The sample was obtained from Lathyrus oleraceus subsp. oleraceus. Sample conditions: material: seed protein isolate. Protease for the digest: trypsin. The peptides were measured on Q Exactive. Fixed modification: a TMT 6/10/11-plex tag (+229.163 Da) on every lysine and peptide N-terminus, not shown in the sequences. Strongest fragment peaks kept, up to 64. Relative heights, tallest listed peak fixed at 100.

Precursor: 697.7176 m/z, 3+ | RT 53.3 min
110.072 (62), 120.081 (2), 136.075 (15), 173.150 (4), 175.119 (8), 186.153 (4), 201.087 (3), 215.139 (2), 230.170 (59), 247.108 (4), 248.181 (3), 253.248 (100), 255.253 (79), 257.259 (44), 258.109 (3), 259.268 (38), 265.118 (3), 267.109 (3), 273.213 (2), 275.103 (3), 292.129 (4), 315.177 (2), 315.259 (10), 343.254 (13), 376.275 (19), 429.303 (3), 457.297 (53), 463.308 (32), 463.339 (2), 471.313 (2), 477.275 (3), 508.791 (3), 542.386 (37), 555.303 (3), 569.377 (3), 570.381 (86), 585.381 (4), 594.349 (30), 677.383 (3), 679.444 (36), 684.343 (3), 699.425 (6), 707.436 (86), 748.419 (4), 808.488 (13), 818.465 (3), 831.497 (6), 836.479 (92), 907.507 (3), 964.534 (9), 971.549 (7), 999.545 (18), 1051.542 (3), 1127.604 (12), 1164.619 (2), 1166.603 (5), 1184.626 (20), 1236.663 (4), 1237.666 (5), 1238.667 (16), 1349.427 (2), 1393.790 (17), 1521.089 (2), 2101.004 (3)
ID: LNIHEYQGAELMSK - very strong, 99%
Mods: only the fixed ones
Formula: C87[13C]8H153N21[15N]2O27S
Precursor error: +3.5 ppm
Intensity explained: 65%
Cleavages seen: 11 of 13
Organism: Pisum sativum
Matched peaks: 376.28 is y(1), 463.31 is y(2), 594.35 is y(3), 907.51 is y(6), 964.53 is y(7), 343.25 is b(1), 457.30 is b(2), 570.38 is b(3), 707.44 is b(4), 836.48 is b(5), 999.55 is b(6), 1127.60 is b(7), 1184.63 is b(8), 818.47 is b(5)-H2O, 555.30 is b(7)-H2O++, 684.34 is b(10)-NH3++, 315.26 is a(1), 429.30 is a(2), 542.39 is a(3), 679.44 is a(4), 808.49 is a(5), 971.55 is a(6), 201.09 is internal-AE, 258.11 is internal-GAE, 267.11 is internal-HE, 292.13 is internal-YQ, 110.07 is immonium H, 136.08 is immonium Y, 230.17 is cleaved tag